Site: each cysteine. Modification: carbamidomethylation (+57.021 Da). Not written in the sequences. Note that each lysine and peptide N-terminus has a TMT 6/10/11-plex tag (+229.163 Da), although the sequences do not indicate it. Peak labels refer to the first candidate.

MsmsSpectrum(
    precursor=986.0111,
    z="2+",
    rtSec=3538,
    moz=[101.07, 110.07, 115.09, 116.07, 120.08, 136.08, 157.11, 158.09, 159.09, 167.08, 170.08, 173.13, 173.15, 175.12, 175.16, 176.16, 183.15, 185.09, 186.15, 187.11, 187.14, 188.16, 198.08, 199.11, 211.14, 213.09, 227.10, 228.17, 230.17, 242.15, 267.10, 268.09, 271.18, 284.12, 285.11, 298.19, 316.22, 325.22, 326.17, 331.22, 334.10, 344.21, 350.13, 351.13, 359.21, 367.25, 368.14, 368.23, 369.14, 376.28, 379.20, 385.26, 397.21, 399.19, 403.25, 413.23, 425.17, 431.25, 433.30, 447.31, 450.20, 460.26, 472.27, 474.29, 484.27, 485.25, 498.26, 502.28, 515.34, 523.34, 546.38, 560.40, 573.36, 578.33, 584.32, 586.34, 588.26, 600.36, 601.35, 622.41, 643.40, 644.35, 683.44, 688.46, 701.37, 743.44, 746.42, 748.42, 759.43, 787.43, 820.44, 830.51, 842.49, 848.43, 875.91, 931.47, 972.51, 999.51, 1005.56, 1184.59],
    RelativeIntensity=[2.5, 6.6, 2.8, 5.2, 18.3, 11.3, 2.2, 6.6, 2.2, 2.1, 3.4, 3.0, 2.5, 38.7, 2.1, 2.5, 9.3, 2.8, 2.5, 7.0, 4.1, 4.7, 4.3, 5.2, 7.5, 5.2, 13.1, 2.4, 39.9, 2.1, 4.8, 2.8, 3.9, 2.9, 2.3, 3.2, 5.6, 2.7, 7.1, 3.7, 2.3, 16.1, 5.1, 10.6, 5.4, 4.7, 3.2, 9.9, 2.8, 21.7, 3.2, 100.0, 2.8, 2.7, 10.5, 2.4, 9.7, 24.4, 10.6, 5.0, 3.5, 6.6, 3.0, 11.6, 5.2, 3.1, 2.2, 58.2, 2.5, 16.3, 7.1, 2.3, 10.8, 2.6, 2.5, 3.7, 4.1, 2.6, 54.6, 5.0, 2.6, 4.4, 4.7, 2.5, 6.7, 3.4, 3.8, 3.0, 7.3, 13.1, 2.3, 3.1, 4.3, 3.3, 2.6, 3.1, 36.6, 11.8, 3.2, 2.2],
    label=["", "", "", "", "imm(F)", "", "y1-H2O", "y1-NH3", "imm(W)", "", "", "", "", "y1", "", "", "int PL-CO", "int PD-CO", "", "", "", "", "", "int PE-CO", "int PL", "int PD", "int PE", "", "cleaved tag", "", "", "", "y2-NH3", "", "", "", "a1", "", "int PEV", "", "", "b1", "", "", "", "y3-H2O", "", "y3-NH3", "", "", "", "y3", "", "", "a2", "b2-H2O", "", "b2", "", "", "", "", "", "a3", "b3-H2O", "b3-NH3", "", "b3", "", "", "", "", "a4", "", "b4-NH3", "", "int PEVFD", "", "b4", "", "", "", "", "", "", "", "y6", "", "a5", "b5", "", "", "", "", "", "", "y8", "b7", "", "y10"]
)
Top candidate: NSAVWPDPEVFDPLR
Confidence in the match: 99%
Elemental formula: C88[13C]4H136N21[15N]O26
Theoretical neutral mass: 1970.0101 Da
Mass error: -1.2 ppm
Cleavages seen: 9 of 14
Taxon: Mus musculus
Observed mass: 1970.008 Da
Order taken from the database: P6-D7, P8-E9, V10-D12, P13-L14

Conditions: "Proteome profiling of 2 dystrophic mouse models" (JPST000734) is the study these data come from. The sample analysed here came from Mus musculus. Conditions of this sample: strain: C57BL/6 background; material: tibialis anterior muscle; health: mixed: healthy and Duchenne muscular dystrophy models; time: 16 weeks of age; multiplexed genotypes: wild type, mdx, mdx52 (3 mice each); fraction: IEF fraction 16. Digestion protease: trypsin. Acquisition: HCD on Q Exactive.